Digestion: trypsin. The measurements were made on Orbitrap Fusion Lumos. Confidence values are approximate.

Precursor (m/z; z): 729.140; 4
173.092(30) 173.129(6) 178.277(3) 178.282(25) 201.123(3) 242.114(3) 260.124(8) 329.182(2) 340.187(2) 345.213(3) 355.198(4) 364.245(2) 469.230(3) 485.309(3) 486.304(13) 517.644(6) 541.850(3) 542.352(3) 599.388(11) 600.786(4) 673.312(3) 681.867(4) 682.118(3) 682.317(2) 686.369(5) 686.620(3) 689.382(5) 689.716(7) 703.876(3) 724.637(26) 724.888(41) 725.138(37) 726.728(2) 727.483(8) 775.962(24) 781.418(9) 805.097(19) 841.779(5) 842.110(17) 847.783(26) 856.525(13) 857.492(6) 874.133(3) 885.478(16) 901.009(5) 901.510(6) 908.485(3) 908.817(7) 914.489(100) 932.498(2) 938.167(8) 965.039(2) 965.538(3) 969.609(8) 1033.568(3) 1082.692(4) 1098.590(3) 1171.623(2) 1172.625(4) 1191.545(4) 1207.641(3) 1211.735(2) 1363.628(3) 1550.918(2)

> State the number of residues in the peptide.
Its length is 25 residues.

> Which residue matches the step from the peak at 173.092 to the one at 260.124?
The step is 87.032; serine (S) has residue mass 87.032 and matches it.

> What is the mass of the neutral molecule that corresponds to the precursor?
2912.531 Da = 4 × (m/z − 1.00728).

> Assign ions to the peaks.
[(173.092, "b2+"), (173.129, "SL-CO internal"), (201.123, "SL internal"), (242.114, "b3-H2O+"), (260.124, "b3+"), (329.182, "SLQ internal"), (340.187, "PLE internal"), (355.198, "b4-H2O+"), (364.245, "y6++"), (469.230, "PLEE internal"), (485.309, "y8++"), (486.304, "y4+"), (517.644, "y13+++"), (541.850, "y9++"), (542.352, "y9++ isotope"), (599.388, "y5+"), (600.786, "b11++"), (673.312, "b12-H2O++"), (682.317, "b12++"), (689.382, "y17+++"), (689.716, "y17+++ isotope"), (703.876, "y24++++"), (724.637, "p-H2O++++"), (724.888, "p-NH3++++"), (725.138, "p-NH3++++ isotope"), (727.483, "y6+"), (775.962, "y13++"), (781.418, "y19+++"), (805.097, "y20+++"), (847.783, "y21+++"), (856.525, "y7+"), (857.492, "y14++"), (885.478, "y22+++"), (901.009, "y15++"), (901.510, "y15++ isotope"), (914.489, "y23+++"), (938.167, "y24+++"), (965.039, "y16++"), (965.538, "y16++ isotope"), (969.609, "y8+"), (1033.568, "y17++"), (1082.692, "y9+"), (1171.623, "y19++"), (1211.735, "y10+"), (1363.628, "b12+"), (1550.918, "y13+")]

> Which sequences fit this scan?
TASLQAFEHQSYPLEELIEKLPLTR
Estimated confidence: very strong, 99%
Competing matches: -